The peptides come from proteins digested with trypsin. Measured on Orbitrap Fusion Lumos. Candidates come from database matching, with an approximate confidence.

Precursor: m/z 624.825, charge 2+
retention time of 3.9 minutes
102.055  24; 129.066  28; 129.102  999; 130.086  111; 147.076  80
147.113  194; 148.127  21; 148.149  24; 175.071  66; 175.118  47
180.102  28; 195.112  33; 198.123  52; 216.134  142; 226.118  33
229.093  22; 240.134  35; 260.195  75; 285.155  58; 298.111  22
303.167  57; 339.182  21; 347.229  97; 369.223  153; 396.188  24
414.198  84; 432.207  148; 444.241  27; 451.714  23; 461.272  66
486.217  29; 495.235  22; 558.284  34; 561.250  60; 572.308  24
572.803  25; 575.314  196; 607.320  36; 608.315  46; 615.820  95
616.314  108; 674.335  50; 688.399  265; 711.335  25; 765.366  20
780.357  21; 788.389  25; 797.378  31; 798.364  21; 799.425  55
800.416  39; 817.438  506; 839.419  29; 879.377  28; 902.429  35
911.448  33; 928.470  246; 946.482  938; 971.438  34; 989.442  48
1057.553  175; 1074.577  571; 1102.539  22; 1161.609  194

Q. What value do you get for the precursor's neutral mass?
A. Computed: 1247.635 Da. Method: (m/z − 1.00728) × 2.

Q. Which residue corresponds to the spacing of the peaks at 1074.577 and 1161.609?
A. The residue matching the gap of 87.032 is serine (S), residue mass 87.032.

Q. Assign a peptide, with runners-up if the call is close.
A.
1) SSKEELNNSLK, probability 99%

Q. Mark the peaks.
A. 102.055 -> immonium E | 129.102 -> y1-H2O | 130.086 -> y1-NH3 | 147.076 -> a2 | 147.113 -> y1 | 175.071 -> b2 | 198.123 -> int(SK-H2O) | 216.134 -> int(SK) | 229.093 -> int(NN) | 260.195 -> y2 | 285.155 -> b3-H2O | 303.167 -> b3 | 347.229 -> y3 | 414.198 -> b4-H2O | 432.207 -> b4 | 444.241 -> y4-NH3 | 451.714 -> b8²⁺ | 461.272 -> y4 | 486.217 -> int(EELN) | 495.235 -> b9²⁺ | 558.284 -> y5-NH3 | 561.250 -> b5 | 572.308 -> y10-H2O²⁺ | 575.314 -> y5 | 615.820 -> p-H2O²⁺ | 616.314 -> p-NH3²⁺ | 674.335 -> b6 | 688.399 -> y6 | 799.425 -> y7-H2O | 800.416 -> y7-NH3 | 817.438 -> y7 | 902.429 -> b8 | 928.470 -> y8-H2O | 946.482 -> y8 | 971.438 -> b9-H2O | 989.442 -> b9 | 1057.553 -> y9-NH3 | 1074.577 -> y9 | 1102.539 -> b10 | 1161.609 -> y10